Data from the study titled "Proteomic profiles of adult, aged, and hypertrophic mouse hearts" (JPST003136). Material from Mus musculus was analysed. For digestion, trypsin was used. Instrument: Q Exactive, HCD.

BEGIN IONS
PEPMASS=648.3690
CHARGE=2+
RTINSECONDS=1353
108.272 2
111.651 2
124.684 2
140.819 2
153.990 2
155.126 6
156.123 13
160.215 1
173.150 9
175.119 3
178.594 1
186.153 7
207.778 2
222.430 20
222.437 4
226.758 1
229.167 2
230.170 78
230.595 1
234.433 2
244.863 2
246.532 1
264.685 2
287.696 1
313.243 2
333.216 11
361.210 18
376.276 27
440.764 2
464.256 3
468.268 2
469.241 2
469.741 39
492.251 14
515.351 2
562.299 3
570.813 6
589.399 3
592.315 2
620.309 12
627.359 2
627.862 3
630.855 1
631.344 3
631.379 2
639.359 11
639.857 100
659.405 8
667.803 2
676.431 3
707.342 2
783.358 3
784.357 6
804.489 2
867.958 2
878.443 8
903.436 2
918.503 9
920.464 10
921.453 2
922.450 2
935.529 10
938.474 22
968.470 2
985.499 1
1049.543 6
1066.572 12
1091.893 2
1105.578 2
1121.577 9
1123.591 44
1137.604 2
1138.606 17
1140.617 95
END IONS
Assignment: (+229.16)-MMQSGRK(+229.16), probability 95%
PTMs: a TMT 6/10/11-plex tag on the N-terminus and a TMT 6/10/11-plex tag on K7
Molecular formula: C48[13C]8H100N14[15N]2O14S2
Precursor mass error: -1.6 ppm
Share of listed intensity explained: 46%
Bonds covered: 5 of 6
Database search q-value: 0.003
Cleavage: one end was not made by the enzyme
Residues the ladder does not order: G5-R6
Fragment assignments: 230.170 [tag ion]; 333.216 [a1]; 361.210 [b1]; 376.276 [y1]; 464.256 [a2]; 468.268 [y6++]; 492.251 [b2]; 515.351 [y2-NH3]; 589.399 [y3]; 592.315 [a3]; 620.309 [b3]; 639.359 [prec-H2O++]; 639.857 [prec-NH3++]; 659.405 [y4-NH3]; 676.431 [y4]; 707.342 [b4]; 804.489 [y5]; 903.436 [b6-NH3]; 918.503 [y6-NH3]; 920.464 [b6]; 935.529 [y6]